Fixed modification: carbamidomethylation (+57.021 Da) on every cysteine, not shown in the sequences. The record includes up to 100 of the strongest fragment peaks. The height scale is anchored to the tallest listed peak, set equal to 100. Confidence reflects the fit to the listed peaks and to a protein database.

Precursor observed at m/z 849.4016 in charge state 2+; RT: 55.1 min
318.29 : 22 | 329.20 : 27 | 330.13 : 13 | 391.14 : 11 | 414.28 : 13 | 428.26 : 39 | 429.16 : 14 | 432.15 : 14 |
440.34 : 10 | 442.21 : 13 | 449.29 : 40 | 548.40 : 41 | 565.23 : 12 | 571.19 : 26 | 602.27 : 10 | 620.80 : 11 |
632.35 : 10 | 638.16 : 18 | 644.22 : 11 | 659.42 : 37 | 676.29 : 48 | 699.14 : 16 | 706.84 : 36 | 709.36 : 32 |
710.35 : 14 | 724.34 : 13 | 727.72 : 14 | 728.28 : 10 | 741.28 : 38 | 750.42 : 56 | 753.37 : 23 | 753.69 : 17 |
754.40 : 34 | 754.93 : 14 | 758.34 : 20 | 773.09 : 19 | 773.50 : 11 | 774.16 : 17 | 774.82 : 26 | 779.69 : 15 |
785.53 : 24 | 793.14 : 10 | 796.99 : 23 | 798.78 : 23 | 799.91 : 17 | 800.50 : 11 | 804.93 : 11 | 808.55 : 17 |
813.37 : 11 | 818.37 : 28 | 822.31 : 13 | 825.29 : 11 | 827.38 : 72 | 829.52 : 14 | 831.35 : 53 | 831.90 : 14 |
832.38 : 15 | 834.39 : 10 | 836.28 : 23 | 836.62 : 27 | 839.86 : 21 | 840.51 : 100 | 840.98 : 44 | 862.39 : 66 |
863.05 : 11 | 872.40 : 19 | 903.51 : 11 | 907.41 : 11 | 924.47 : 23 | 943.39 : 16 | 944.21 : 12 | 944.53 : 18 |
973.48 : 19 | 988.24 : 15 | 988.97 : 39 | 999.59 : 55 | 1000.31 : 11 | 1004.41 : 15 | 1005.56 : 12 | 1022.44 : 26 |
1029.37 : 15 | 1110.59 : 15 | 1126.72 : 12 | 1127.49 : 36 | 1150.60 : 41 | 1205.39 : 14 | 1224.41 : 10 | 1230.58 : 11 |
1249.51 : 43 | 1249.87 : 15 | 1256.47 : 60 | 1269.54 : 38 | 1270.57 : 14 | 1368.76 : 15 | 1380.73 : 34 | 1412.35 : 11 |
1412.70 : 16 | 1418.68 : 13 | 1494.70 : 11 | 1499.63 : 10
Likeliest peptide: TPSGVEQHWQVMNGK (confident, 99%)
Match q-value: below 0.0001; From protein: Uncharacterized protein (AB1Y20_000739, A0AB34K8W1); Taxon: Prymnesium parvum; Measured neutral mass: 1696.789 Da; Stretches of unproven order: T1-P2, G4-V5, G14-K15
What each peak is:
318.29 y3
414.28 a5
442.21 b5
449.29 y4
548.40 y5
571.19 b6
676.29 y6
706.84 y12^2+
750.42 y13^2+
818.37 b8-H2O
836.28 b8
840.51 p-H2O^2+
862.39 y7
999.59 y8
1004.41 b9-H2O
1005.56 b9-H2O 13C
1022.44 b9
1127.49 y9
1150.60 b10
1249.51 b11
1256.47 y10
1380.73 b12
1412.70 y12
1494.70 b13
1499.63 y13

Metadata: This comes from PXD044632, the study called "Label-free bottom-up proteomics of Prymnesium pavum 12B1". Sample source (organism): Prymnesium parvum. Recorded for this sample: strain: 12B1; material: lyophilized cell pellet; extract: tryptic peptides (urea/SDS lysate). Digestion: trypsin. Mass spectrometer: Orbitrap Fusion. Fragmentation method: CID. Low-resolution MS/MS; allow 0.5 m/z on fragment masses.